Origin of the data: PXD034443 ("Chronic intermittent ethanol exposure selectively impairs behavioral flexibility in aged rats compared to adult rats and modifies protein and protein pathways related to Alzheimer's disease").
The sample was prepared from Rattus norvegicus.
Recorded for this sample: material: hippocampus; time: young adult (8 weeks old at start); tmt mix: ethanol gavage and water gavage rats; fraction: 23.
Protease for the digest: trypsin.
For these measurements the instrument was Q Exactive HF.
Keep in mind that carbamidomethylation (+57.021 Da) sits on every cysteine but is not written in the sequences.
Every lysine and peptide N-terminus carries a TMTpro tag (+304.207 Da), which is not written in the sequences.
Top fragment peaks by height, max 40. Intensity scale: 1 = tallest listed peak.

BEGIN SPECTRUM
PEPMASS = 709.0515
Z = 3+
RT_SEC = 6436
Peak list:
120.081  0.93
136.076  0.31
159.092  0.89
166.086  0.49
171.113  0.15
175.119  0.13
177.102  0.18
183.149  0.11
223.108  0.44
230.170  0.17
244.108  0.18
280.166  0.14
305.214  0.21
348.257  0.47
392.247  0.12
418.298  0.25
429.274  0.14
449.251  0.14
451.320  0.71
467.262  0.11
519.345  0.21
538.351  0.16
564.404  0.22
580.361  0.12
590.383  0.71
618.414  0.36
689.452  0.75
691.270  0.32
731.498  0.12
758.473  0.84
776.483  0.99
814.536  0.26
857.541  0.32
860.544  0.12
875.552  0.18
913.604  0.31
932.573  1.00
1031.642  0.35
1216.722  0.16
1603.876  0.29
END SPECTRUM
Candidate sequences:
1. LTAVSVGVQGSGWGWLGF [99%]
Mods: only the fixed ones
Elemental formula: C94[13C]7H150N22[15N]2O26
Error: -0.1 ppm
Bond coverage: 12 of 17
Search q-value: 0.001
From protein: Superoxide dismutase [Mn], mitochondrial (Sod2, P07895)
Residues: 135-152
Observed mass: 2124.133 Da
Termini: one end was not made by the enzyme
Stretches of unproven order: Q9-G10, S11-G14, W15-L16
Marked peaks: b7 = 932.57 | b5 = 776.48 | imm. F = 120.08 | imm. W = 159.09 | b5-H2O = 758.47 | b4 = 689.45 | b3 = 590.38 | y1 = 166.09 | y2 = 223.11 | b8 = 1031.64 | b6-H2O = 857.54 | b14 = 1603.88 | b1 = 418.30 | cleaved tag = 305.21 | b2 = 519.35 | int GW = 244.11 | b6 = 875.55 | b10 = 1216.72 | int AV = 171.11